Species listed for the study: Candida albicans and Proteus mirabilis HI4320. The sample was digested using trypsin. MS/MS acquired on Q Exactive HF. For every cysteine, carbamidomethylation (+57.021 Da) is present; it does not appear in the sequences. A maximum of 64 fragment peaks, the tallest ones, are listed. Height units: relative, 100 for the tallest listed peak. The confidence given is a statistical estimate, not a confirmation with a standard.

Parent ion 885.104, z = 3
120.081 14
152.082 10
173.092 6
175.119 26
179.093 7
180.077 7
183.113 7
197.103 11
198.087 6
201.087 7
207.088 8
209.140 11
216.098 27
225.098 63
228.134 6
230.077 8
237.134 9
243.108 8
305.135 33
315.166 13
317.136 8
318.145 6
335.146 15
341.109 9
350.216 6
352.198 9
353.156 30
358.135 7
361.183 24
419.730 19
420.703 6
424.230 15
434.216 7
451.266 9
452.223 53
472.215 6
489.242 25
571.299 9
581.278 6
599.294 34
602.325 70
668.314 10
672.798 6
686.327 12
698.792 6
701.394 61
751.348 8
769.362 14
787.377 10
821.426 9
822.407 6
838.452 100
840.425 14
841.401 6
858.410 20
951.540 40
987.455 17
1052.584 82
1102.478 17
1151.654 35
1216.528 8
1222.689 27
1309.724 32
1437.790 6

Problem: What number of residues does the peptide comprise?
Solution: 24 residues in total.

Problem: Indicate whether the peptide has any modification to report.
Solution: No modification to report.

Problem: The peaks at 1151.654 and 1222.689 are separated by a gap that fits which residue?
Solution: The residue mass of alanine (A) is 71.037, which matches the gap of 71.035.

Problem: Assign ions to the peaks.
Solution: y1+ +R (175.119), y3+ +GE (361.183), y4+ +Q (489.242), y5+ +L (602.325), y6+ +V (701.394), y7+ +H (838.452), y7++ (419.730), y8+ +I (951.540), y9+ +T (1052.584), y10+ +V (1151.654), y11+ +A (1222.689), y12+ +S (1309.724), y13+ +Q (1437.790), b2+ +HS (225.098), b3+ +Q (353.156), b4+ +V (452.223), b5+ +F (599.294), b6+ +S (686.327), b7+ +T (787.377), b8+ +A (858.410), b9+ +E (987.455), b10+ +D (1102.478), b11+ +N (1216.528), b12++ +Q (672.798), y4-NH3+ (472.215), y7-NH3+ (821.426), b2-H2O+ (207.088), b3-H2O+ (335.146), b4-H2O+ (434.216), b5-H2O+ (581.278), b6-H2O+ (668.314), b7-H2O+ (769.362), b8-H2O++ (420.703), a2+ (197.103), a4+ (424.230), a5+ (571.299), int(TA) (173.092), int(SQ-H2O) (198.087), int(AE) (201.087), int(HV-CO) (209.140), int(SQ) (216.098), int(QV) (228.134), int(DN) (230.077), int(HV) (237.134), int(NQ) (243.108), int(SQV) (315.166), int(IHV) (350.216), int(TIH) (352.198), int(DNQ) (358.135), int(VTIH) (451.266), imm. F (120.081)

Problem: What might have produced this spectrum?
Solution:
* HSQVFSTAEDNQSAVTIHVLQGER	confident

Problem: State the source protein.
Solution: Chaperone protein DnaK (dnaK, B4F2V5, Proteus mirabilis), residues 422 to 445.

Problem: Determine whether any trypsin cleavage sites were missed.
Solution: There are none.

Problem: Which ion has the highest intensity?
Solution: m/z 838.452 is due to y7+, that is, the last 7 residues (HVLQGER), charge 1+.